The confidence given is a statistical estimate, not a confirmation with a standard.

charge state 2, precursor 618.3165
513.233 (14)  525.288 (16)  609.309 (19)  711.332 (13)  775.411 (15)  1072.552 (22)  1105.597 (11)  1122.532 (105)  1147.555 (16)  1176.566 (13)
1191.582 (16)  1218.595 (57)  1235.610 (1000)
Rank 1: RPRDPTPSFY
Confidence in the match: 60%
Competing matches: something else (40%)
Neutral mass: 1234.618 Da
Fragment assignments: parent+ (1235.61), parent-H2O++ (609.31), b4+ (525.29), y4+ (513.23), y6+ (711.33)

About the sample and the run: The sample was sourced from Homo sapiens. Sample conditions: strain: C1R.B*07:02; material: B-lymphoblastoid cells; genotype: transfected with HLA-B*07:02; treatment: uninfected; extract: HLA class I peptides immunopurified with W6/32 antibody; fraction: pool 5. Protease: none. Acquired on Q Exactive.